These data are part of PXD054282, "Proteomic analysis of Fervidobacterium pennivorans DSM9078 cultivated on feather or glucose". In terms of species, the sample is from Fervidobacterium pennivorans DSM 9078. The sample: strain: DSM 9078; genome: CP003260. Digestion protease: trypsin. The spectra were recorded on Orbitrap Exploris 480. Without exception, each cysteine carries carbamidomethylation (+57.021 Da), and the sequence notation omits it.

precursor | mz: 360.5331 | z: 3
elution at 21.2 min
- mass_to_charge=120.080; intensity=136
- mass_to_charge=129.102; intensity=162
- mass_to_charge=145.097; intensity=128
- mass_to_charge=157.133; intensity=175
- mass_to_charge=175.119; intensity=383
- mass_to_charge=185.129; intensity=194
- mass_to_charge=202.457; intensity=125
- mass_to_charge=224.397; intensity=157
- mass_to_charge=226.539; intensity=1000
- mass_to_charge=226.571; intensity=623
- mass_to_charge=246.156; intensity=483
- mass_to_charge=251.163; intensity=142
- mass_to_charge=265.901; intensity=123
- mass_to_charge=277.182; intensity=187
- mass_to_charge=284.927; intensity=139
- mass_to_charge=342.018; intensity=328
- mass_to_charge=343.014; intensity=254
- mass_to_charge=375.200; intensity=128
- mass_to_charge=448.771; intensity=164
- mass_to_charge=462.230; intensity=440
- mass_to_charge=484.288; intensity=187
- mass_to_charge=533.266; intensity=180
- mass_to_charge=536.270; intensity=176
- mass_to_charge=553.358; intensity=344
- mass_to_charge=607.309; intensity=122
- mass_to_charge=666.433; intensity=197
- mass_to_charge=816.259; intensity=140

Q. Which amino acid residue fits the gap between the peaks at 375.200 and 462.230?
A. Observed 87.030, residue mass 87.032, matched to serine (S).

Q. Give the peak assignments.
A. y1 at 175.12; y2 at 246.16; y3 at 375.20; y4 at 462.23; y5 at 533.27; Imm-F at 120.08

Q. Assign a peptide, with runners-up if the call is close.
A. FKGLTASEAR - firm, 99%